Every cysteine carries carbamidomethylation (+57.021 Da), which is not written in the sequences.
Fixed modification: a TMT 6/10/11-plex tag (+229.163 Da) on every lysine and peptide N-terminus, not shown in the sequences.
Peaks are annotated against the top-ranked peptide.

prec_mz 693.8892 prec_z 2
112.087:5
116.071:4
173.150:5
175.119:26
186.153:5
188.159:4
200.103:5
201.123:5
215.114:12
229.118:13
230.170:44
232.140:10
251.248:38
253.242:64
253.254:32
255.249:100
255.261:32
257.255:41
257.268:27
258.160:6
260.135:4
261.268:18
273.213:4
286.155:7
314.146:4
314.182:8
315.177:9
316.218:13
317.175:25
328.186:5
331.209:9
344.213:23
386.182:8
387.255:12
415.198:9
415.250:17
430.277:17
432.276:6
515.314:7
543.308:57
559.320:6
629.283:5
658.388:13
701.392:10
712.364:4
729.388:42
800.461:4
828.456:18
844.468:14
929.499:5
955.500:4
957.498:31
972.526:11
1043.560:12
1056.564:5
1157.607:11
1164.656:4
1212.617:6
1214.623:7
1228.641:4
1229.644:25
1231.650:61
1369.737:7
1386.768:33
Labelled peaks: 175.119 [y1 +R], 232.140 [y2 +G], 331.209 [y3 +V], 430.277 [y4 +V], 559.320 [y5 +E], 658.388 [y6 +V], 844.468 [y7 +W], 972.526 [y8 +Q], 1043.560 [y9 +A], 344.213 [b1 +N], 415.250 [b2 +A], 543.308 [b3 +Q], 729.388 [b4 +W], 828.456 [b5 +V], 957.498 [b6 +E], 1056.564 [b7 +V], 215.114 [y2-NH3], 314.182 [y3-NH3], 955.500 [y8-NH3], 712.364 [b4-NH3], 316.218 [a1], 387.255 [a2], 515.314 [a3], 701.392 [a4], 800.461 [a5], 929.499 [a6], 1386.768 [p], 328.186 [int(VEV)], 386.182 [int(AQW)], 415.198 [int(WVE)], 112.087 [immonium R-NH3], 230.170 [tag ion]
Putative IDs: {"NAQWVEVVGR": 0.99}
Mods: only the fixed ones
Calculated mass: 1385.7618 Da
Precursor mass error: +1.4 ppm
Backbone bonds with an ion: 9 of 9
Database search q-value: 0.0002
From protein: Pterin-4-alpha-carbinolamine dehydratase (A0A3Q2CG52)
Organism: Cyprinodon variegatus
Precursor neutral mass: 1385.764 Da
Order not shown by the fragments: none

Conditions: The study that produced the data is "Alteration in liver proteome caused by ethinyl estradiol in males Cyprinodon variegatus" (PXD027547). The material is from Cyprinodon variegatus. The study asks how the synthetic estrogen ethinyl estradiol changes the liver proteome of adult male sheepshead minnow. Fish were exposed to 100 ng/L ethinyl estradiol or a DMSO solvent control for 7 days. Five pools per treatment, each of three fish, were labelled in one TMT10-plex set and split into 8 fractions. Digestion was done with trypsin. Run on LTQ Orbitrap Elite.